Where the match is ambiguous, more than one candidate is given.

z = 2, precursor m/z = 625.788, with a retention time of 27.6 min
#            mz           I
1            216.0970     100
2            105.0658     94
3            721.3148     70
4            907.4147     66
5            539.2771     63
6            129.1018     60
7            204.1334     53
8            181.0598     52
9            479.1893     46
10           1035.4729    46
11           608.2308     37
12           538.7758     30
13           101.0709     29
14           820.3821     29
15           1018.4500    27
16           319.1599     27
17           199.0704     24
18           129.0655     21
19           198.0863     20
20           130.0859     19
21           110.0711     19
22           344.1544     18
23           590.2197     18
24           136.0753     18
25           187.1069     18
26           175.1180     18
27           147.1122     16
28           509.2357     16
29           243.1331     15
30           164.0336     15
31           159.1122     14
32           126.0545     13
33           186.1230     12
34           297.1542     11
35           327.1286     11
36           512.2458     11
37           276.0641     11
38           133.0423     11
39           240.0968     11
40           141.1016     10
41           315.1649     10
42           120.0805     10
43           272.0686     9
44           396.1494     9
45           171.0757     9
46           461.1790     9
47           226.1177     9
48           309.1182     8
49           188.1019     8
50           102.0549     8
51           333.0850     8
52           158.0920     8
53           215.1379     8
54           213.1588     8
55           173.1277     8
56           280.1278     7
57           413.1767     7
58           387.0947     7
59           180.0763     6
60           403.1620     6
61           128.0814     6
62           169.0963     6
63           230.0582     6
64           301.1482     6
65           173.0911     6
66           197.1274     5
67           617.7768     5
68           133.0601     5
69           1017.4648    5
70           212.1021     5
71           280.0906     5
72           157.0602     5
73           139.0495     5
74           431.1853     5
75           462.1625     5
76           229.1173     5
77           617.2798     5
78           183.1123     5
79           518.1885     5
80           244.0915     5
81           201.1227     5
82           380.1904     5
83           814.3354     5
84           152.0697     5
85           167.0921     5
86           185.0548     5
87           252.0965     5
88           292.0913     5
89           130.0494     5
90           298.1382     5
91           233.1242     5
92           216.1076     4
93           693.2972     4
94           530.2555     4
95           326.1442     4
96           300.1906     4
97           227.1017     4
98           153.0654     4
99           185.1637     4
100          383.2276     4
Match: SQQSVLEC(cam)DGK, probability 0.99
Modifications: carbamidomethylation on C8; Chemical formula: C49H83N15O21S; Share of listed intensity explained: 60%; Bonds covered: 9 of 10; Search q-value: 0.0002; Protein: Bm324 (Bm324, A0A0J9XPL4); Position in protein: 59-69; Species: Brugia malayi; Neutral mass: 1249.561 Da; Order not shown by the fragments: S1-Q2
Matched peaks: 147.1122 is y1+ +K; 204.1334 is y2+ +G; 319.1599 is y3+ +D; 479.1893 is y4+ +C(cam); 608.2308 is y5+ +E; 721.3148 is y6+ +L; 820.3821 is y7+ +V; 907.4147 is y8+ +S; 1035.4729 is y9+ +Q; 216.0970 is b2+ +SQ; 344.1544 is b3+ +Q; 431.1853 is b4+ +S; 530.2555 is b5+ +V; 129.1018 is y1-H2O+; 130.0859 is y1-NH3+; 186.1230 is y2-H2O+; 187.1069 is y2-NH3+; 301.1482 is y3-H2O+; 461.1790 is y4-H2O+; 462.1625 is y4-NH3+; 590.2197 is y5-H2O+; 1017.4648 is y9-H2O+; 1018.4500 is y9-NH3+; 509.2357 is y9-H2O++; 198.0863 is b2-H2O+; 199.0704 is b2-NH3+; 326.1442 is b3-H2O+; 327.1286 is b3-NH3+; 413.1767 is b4-H2O+; 512.2458 is b5-H2O+; 188.1019 is a2+; 185.1637 is internal VL-CO; 213.1588 is internal VL; 215.1379 is internal LE-CO; 243.1331 is internal LE; 276.0641 is internal C(cam)D; 297.1542 is internal QSV-H2O; 300.1906 is internal SVL; 315.1649 is internal QSV; 333.0850 is internal C(cam)DG; 403.1620 is internal LEC(cam); 518.1885 is internal LEC(cam)D; 101.0709 is imm(Q); 102.0549 is imm(E); 133.0423 is imm(C(cam))

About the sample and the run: organism=Brugia malayi. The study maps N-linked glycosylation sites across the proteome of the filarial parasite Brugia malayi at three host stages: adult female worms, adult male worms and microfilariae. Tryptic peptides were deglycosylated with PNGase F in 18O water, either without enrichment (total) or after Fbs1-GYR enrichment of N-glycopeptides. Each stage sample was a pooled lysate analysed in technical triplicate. The sample: material: microfilariae; time: microfilariae; treatment: PNGase F deglycosylation in 18O water; extract: total tryptic peptides (no enrichment). Protein cleavage by trypsin. Mass spectrometer Q Exactive, fragmentation HCD.